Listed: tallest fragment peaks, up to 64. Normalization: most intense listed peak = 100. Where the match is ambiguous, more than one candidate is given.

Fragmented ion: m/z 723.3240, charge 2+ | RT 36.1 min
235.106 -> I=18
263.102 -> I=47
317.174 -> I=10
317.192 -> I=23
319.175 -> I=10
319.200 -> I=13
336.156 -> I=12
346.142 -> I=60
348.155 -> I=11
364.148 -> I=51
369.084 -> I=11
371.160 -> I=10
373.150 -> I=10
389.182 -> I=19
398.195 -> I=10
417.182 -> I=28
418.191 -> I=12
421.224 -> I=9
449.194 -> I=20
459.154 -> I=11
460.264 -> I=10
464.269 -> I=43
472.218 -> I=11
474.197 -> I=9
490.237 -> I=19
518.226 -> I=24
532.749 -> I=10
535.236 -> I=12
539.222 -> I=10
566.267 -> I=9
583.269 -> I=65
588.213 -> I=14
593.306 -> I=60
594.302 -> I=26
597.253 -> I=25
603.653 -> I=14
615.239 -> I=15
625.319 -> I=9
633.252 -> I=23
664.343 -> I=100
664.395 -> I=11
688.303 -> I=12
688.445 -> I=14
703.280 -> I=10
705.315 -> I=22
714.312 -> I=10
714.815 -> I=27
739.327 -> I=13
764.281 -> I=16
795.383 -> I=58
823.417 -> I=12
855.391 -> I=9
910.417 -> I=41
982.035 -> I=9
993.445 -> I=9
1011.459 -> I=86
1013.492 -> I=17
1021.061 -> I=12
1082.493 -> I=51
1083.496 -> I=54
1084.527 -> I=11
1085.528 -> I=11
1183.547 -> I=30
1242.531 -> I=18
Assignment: DFTATDMAEFAAR (0.99)
PTMs: none | Elemental formula: C62H92N16O22S | Theoretical neutral mass: 1444.6293 Da | Backbone bonds with an ion: 9 of 12 | Observed mass: 1444.633 Da
Labelled peaks: y3 = 317.192; y4 = 464.269; y5 = 593.306; y6 = 664.343; y7 = 795.383; y7++ = 398.195; y8 = 910.417; y9 = 1011.459; y10 = 1082.493; y11 = 1183.547; b2 = 263.102; b3 = 364.148; y9-H2O = 993.445; y10-H2O++ = 532.749; y11-H2O++ = 583.269; b3-H2O = 346.142; b4-H2O = 417.182; b5-H2O = 518.226; b6-H2O = 633.252; b7-H2O = 764.281; a2 = 235.106; a3 = 336.156; precursor-H2O++ = 714.312; precursor-NH3++ = 714.815; int(AEF) = 348.155; y10 isotope = 1083.496

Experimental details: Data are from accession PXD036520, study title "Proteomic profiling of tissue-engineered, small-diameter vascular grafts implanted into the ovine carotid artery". The biological material was derived from Ovis aries. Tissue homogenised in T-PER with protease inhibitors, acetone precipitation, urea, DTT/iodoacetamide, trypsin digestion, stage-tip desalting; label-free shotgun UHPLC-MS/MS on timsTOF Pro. The peptides come from proteins digested with trypsin. Mass spectrometer: timsTOF Pro.